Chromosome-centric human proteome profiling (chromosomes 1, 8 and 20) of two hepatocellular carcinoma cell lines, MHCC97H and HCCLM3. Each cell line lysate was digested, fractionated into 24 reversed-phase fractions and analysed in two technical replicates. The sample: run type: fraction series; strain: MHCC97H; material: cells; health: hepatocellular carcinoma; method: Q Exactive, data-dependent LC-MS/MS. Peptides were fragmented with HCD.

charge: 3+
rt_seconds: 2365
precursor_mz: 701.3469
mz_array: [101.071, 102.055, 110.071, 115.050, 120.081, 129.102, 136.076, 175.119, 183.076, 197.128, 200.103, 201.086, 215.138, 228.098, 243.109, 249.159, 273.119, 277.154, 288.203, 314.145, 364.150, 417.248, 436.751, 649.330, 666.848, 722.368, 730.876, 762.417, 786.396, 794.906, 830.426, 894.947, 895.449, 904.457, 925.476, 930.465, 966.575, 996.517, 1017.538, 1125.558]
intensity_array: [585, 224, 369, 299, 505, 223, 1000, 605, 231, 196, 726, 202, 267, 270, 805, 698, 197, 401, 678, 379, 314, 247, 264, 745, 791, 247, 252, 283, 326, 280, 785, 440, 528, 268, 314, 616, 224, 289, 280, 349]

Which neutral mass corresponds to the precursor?
(m/z − 1.00728) × 3 = 2101.019 Da.

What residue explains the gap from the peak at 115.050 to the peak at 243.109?
Difference 128.059, in line with glutamine (Q) (residue mass 128.059).

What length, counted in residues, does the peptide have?
18 residues long.

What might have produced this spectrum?
* (carb)-AQAEAQQPTFDALRDELR | confident, 99%

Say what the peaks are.
immonium Q: 101.071
immonium E: 102.055
b1: 115.050
immonium F: 120.081
y1: 175.119
AE-H2O internal: 183.076
QA internal: 200.103
AE internal: 201.086
b2: 243.109
y2: 288.203
b3: 314.145
TFD internal: 364.150
y3: 417.248
y7(2+): 436.751
y11(2+): 666.848
y12-NH3(2+): 722.368
y12(2+): 730.876
y13-NH3(2+): 786.396
y13(2+): 794.906
y14(2+): 830.426
y15(2+): 894.947
y15(2+) M+1: 895.449
y16(2+): 930.465

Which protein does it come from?
Plectin (PLEC, Q15149), residues 1274 to 1291.